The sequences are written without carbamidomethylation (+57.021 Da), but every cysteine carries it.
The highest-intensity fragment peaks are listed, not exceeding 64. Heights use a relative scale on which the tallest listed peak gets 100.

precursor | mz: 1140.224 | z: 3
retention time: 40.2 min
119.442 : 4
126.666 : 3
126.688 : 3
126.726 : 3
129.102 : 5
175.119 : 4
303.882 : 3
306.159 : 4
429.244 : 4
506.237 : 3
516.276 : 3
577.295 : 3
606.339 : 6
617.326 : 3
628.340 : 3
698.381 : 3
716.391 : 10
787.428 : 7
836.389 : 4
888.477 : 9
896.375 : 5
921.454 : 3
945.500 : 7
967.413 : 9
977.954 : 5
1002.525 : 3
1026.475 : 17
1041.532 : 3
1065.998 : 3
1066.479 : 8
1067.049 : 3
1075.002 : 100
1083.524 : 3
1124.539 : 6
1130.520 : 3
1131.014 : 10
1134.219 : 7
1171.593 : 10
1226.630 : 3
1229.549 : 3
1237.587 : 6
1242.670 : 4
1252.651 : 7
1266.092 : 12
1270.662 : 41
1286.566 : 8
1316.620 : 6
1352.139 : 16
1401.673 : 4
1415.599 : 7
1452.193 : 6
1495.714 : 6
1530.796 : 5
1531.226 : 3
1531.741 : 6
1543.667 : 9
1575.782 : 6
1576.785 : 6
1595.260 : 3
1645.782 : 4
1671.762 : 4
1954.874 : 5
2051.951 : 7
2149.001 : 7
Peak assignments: 175.12 y1 +R, 306.16 y2 +M, 506.24 y4 +AE, 896.38 y8, 967.41 y9 +A, 1066.48 y10 +V, 1229.55 y11 +Y, 1286.57 y12 +G, 1415.60 y13 +E, 1543.67 y14 +Q, 1671.76 y15 +K, 836.39 y15^2+, 1954.87 y17 +PW, 977.95 y17^2+, 2051.95 y18 +P, 1026.48 y18^2+, 2149.00 y19 +P, 1075.00 y19^2+, 1124.54 y20^2+ +V, 1237.59 y22^2+ +PE, 1266.09 y23^2+ +G, 1316.62 y24^2+ +T, 1352.14 y25^2+ +A, 1401.67 y26^2+ +V, 1452.19 y27^2+ +T, 1495.71 y28^2+ +S, 1531.23 y29^2+ +A, 1595.26 y30^2+ +Q, 1645.78 y31^2+ +T, 429.24 b4, 516.28 b5 +S, 617.33 b6 +T, 716.39 b7 +V, 787.43 b8 +A, 888.48 b9 +T, 945.50 b10 +G, 1171.59 b12 +PE, 1270.66 b13 +V, 1002.53 b19^2+, 1067.05 b20^2+ +E, 1226.63 b23^2+ +GYV, 1066.00 y19-H2O^2+, 698.38 b7-H2O, 577.30 b12-H2O^2+, 1252.65 b13-H2O, 1242.67 a13, 1134.22 precursor-H2O^3+, 606.34 PPPWK internal
Top candidate: KTQASTVATGPEVPPPWKQEGYVASSSEAEMR
Chance of being right: 0.99
Modifications: none
Chemical formula: C148H232N40O51S
Monoisotopic mass: 3417.6511 Da
Protein's organism: Homo sapiens

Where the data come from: The material is from Homo sapiens. Conditions of this sample: material: right atrium biopsy; clinical group: mitral valve regurgitation; fraction: 10. Digested with trypsin. Setup: Q Exactive, HCD.